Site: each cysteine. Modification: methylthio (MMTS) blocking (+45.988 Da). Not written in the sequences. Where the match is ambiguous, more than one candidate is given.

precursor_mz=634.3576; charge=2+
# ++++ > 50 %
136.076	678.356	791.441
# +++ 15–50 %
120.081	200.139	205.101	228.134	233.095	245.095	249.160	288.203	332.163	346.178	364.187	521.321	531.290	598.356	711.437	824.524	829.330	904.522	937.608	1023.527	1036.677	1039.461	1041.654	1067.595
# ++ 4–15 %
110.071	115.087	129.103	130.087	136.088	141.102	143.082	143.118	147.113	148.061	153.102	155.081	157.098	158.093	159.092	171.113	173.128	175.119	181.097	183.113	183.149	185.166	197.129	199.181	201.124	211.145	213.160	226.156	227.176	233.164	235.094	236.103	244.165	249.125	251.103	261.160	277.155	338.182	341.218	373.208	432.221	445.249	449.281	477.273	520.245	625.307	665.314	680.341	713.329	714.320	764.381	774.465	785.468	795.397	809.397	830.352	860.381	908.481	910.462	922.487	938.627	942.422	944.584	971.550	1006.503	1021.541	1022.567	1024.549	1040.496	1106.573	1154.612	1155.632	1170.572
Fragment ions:
y(6)	791.441
Y immonium	136.076
y(5)	678.356
F immonium	120.081
y(7)	904.522
b(3)-H2O	346.178
b(3)	364.187
y(4)	531.290
y(8)	1067.595
y(1)	175.119
b(2)	201.124
y(9)	1154.612
a(2)	173.128
y(3)	432.221
b(2)-H2O	183.113
b(4)	477.273
y(1)-NH3	158.093
Interpretation: LSYILFVQER
Assignment confidence: confident
Modifications: none
Monoisotopic mass: 1266.6972 Da
Precursor error: +2.7 ppm
Share of listed intensity explained: 39%
Bond coverage: 8 of 9
Species: Rattus norvegicus

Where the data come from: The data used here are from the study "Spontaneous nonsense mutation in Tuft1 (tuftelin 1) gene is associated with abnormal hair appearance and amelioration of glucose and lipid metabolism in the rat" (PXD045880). Material from Rattus norvegicus was analysed. Experimental condition: strain: BXH6 recombinant inbred; material: liver; genotype: wild type. The digesting enzyme was trypsin. Spectra were recorded on Orbitrap Exploris 480 using HCD fragmentation.